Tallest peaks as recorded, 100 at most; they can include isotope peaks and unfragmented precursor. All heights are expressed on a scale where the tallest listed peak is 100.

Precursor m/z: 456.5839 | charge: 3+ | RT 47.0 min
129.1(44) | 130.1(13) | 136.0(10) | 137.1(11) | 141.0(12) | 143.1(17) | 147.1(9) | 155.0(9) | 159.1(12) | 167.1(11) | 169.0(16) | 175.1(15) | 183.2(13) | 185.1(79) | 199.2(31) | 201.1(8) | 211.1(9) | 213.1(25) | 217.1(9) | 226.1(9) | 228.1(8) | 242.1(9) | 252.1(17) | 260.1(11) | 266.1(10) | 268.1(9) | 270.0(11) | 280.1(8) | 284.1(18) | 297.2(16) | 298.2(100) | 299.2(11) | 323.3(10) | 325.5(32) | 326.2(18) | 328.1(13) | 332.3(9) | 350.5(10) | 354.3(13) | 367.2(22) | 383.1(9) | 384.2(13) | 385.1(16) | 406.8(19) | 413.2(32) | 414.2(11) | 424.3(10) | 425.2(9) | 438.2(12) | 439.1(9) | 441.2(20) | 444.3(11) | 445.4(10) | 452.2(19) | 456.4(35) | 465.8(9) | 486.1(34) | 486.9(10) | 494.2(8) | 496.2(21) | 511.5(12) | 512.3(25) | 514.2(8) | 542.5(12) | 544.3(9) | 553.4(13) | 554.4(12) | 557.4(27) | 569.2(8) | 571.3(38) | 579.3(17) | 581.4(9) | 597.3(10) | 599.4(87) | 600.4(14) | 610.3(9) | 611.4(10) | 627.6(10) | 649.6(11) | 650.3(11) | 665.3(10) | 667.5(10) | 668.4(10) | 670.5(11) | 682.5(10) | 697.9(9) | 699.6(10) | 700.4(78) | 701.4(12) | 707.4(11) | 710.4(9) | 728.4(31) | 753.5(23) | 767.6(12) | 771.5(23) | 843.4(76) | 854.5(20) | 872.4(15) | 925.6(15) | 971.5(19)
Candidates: {"VIDPATATSVDLR[+10.0083]": "99%"}
Mods: a heavy SILAC label on R13
Theoretical neutral mass: 1366.7332 Da
Explained intensity: 31%
Cleavages seen: 10 of 12
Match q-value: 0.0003
Source protein: T-complex protein 1 subunit delta (CCT4, P50991)
Residues: 194-206
Precursor neutral mass: 1366.730 Da
Peak labels: 298.2 is y2+ | 599.4 is y5+ | 185.1 is y1+ | 700.4 is y6+ | 413.2 is y3+ | 213.1 is b2+ | 512.3 is y4+ | 771.5 is y7+ | 496.2 is b5+ | 872.4 is y8+ | 600.4 is y5+ 13C | 328.1 is b3+ | 701.4 is y6+ 13C | 167.1 is y1-H2O+ | 414.2 is y3+ 13C | 597.3 is b6+

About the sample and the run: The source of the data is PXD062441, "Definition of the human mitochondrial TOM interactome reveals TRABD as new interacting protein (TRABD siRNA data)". The biological material was derived from Homo sapiens. Conditions of this sample: strain: HEK293 Flp-In T-REx; material: whole cell lysate; medium: SILAC DMEM high glucose with 10% dialyzed FBS; time: 72 h after siRNA transfection; silac mix: TRABD siRNA versus non-targeting siRNA. Cleaved with trypsin. Fragment spectra were generated by HCD and measured on Orbitrap Ascend. Expect fragment mass errors of up to 0.5 m/z.